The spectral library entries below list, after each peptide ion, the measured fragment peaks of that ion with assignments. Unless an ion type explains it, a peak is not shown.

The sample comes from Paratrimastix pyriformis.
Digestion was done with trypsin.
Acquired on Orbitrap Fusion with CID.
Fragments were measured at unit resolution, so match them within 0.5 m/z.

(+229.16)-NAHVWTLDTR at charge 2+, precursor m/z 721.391
259.19 25 y2-NH3
276.21 488 y2
344.27 69 b1
415.28 64 b2
552.24 107 b3
605.30 28 y5
623.36 36 a4
651.40 184 b4
652.33 14 b4 isotope
712.59 273 p-H2O^2+
791.54 133 y6
809.51 22 a5
837.42 68 b5
890.56 54 y7
920.64 23 b6-H2O
938.47 29 b6
1027.58 77 y8
1051.60 29 b7
1098.61 62 y9
1148.63 16 b8-H2O
1166.75 999 b8
Posterior probability: 99%

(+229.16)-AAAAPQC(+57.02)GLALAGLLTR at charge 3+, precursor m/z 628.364
276.19 208 y2
389.31 127 y3
478.62 181 b8^2+
502.32 94 y4
514.25 121 b4
515.19 49 b4 isotope
535.28 354 b9^2+
541.33 69 y5-H2O
559.34 683 y5
560.18 85 y5 isotope
570.78 999 b10^2+
572.89 35 y11^2+
612.33 66 y6-H2O
662.82 750 b12^2+
685.34 57 y13^2+
691.36 314 b13^2+
739.39 47 b6
743.47 145 y7
747.89 446 b14^2+
804.49 477 b15^2+
814.48 100 y8
855.02 191 b16^2+
956.54 42 b8
984.55 34 y10
Posterior probability: 99%

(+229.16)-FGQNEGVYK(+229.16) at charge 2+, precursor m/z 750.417
349.30 66 a1
376.33 272 y1
377.29 207 b1
434.26 98 b2
534.26 82 a3
539.33 488 y2
540.26 31 y2 isotope
562.31 202 b3
563.12 19 b3 isotope
638.29 75 y3
676.31 192 b4
677.35 59 b4 isotope
695.54 699 y4
741.74 999 p-H2O^2+
777.36 135 a5
805.43 509 b5
806.60 87 b5 isotope
824.44 171 y5
825.45 16 y5 isotope
862.46 191 b6
921.49 39 y6-NH3
938.54 269 y6
961.48 382 b7
962.68 42 b7 isotope
1048.61 21 y7-H2O
1066.60 69 y7
1123.69 462 y8
Posterior probability: 99%

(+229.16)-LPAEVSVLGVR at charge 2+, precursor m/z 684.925
315.30 128 a1
343.29 296 b1
444.31 16 y4
630.38 26 y6
640.31 57 b4
675.91 56 p-H2O^2+
729.46 75 y7
826.44 21 b6
925.62 28 b7
929.56 21 y9
1026.80 999 y10
1038.62 32 b8
1095.70 16 b9
1194.87 30 b10
Posterior probability: 99%

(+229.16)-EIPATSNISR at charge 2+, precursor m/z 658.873
331.30 106 a1
358.28 27 y3-NH3
359.33 474 b1
444.33 166 a2
472.30 576 b2
569.29 26 b3
576.28 43 y5
612.43 30 a4
640.59 142 b4
641.74 26 b4 isotope
650.02 428 p-H2O^2+
677.43 25 y6
741.38 77 b5
742.46 43 b5 isotope
748.37 24 y7
827.47 38 y8-H2O
845.58 999 y8
942.47 97 b7
958.55 245 y9
959.66 31 y9 isotope
1055.66 67 b8
1142.69 77 b9
Posterior probability: 99%